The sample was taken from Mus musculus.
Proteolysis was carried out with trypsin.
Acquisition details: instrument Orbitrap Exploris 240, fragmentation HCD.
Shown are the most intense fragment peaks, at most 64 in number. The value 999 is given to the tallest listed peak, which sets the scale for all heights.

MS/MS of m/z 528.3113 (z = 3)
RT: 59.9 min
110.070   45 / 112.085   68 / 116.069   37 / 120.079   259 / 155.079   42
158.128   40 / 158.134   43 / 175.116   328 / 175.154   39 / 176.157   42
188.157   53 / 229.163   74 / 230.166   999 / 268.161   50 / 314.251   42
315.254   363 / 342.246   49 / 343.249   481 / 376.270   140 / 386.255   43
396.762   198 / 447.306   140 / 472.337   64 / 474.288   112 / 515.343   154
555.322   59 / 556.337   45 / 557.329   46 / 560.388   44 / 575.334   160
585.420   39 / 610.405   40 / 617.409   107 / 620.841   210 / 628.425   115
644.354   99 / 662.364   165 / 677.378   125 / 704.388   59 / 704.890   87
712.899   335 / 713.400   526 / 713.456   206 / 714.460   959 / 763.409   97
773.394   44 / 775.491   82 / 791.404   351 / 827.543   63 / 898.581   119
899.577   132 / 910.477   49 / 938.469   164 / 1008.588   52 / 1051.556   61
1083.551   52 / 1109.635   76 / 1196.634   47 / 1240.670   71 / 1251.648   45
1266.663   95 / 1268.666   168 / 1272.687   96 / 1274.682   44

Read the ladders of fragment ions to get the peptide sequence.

The precursor is at m/z 528.3113, its charge is 3+, and its neutral mass is 1581.912 Da.

y series from the C-terminal end, starting value H2O + H+ (19.018):
y1 175.116: +156.098 = R
y(n) 1008.588: +833.472 = unidentified residues
y(n) 1109.635: +101.047 = T
y(n) 1240.670: +131.035 = M
Between the last y ion and the whole peptide (MH+): 342.25 = L/I with the terminal +229.16

With a proton (1.007) as the starting point, the b ladder from the N-terminus reads:
b1 343.249: +342.242 = L/I with the terminal +229.16
b2 474.288: +131.039 = M
b3 575.334: +101.046 = T
b4 662.364: +87.030 = S
b5 791.404: +129.040 = E
b6 938.469: +147.065 = F
b7 1051.556: +113.087 = L/I
MH+ less water exceeds the last b ion by 513.35, corresponding to possibly K(+229.16) + R

The complement of y 175.116 lies 357.25 from b 1051.556: K(+229.16)

The match is the peptide [+229.1629]-LMTSEFLK[+229.1629]R. Its calculated mass is 1581.932 Da. These steps cannot tell L from I.

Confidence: 99%
Fragment matches: immonium R-NH3 = 112.085 | immonium F = 120.079 | y1 = 175.116 | tag ion = 230.166 | a1 = 315.254 | b1 = 343.249 | y4^2 = 396.762 | b2 = 474.288 | y2-NH3 = 515.343 | y7^2 = 555.322 | b3-H2O = 557.329 | b3 = 575.334 | y8^2 = 620.841 | y3-NH3 = 628.425 | b4-H2O = 644.354 | b4 = 662.364 | a5 = 763.409 | b5-H2O = 773.394 | y4-NH3 = 775.491 | b5 = 791.404 | a6 = 910.477 | b6 = 938.469 | y6 = 1008.588 | b7 = 1051.556 | y7 = 1109.635 | y8 = 1240.670